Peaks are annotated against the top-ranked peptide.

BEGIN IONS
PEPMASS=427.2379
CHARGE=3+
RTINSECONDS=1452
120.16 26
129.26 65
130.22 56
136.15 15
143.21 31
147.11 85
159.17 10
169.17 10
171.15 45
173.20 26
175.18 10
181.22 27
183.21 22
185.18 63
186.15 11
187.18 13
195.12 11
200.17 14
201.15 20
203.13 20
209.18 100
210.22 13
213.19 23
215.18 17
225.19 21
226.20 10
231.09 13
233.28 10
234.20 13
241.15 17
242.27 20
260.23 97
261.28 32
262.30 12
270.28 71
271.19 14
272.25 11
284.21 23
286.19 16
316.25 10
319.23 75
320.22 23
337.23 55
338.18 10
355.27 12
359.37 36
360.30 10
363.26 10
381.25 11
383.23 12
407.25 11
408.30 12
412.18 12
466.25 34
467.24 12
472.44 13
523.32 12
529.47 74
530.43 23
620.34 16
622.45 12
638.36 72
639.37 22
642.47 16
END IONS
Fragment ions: 129.26 y1-H2O, 147.11 y1, 169.17 b3^2+, 181.22 a2, 209.18 b2, 242.27 y2-H2O, 260.23 y2, 337.23 b3, 359.37 y3, 360.30 y3 isotope, 466.25 b4, 467.24 b4 isotope, 472.44 y4, 523.32 b5, 529.47 y5, 530.43 y5 isotope, 620.34 b6-H2O, 638.36 b6, 639.37 b6 isotope, 642.47 y6
Call: HAQEGDLGLVLK 99%
Mods: none | Molecular formula: C56H94N16O18 | Precursor error: -1.0 ppm | Matched intensity: 47% | Bond coverage: 10 of 11 | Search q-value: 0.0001 | Taxon: Apis mellifera

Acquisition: Sample: Apis mellifera. enzyme=trypsin. The measurements used Orbitrap Exploris 240 as the mass spectrometer and HCD for fragmentation. Fragments were measured at unit resolution, so match them within 0.5 m/z.